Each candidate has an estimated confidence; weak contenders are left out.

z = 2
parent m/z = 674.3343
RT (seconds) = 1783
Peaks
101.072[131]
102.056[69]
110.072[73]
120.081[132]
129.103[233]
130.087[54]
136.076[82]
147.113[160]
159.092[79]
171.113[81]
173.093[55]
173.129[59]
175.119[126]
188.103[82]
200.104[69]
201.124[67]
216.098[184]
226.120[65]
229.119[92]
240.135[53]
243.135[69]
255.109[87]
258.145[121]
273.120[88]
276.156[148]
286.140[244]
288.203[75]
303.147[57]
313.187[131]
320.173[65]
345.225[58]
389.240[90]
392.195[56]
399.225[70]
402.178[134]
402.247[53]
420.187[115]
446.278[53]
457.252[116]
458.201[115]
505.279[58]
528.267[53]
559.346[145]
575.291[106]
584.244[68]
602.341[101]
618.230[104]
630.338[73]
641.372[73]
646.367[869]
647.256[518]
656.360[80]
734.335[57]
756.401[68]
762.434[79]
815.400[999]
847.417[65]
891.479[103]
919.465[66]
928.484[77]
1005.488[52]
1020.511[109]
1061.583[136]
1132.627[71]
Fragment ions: y7 = 815.400, int GSA = 216.098, b5-H2O = 402.178, imm F = 120.081, imm Q = 101.072, y1 = 175.119, b5 = 420.187, int GGSA = 273.120, y8 = 928.484, a5 = 392.195, y3 = 402.247
Best hit: FGGSAIPSNDQVR
Assignment confidence: moderate, 70%

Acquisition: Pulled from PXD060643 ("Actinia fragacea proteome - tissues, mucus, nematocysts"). The sample derives from Actinia fragacea. Sample details: extract: SDT buffer protein extract, trypsin digest. Digested with trypsin. Data were collected with HCD fragmentation on Q Exactive HF.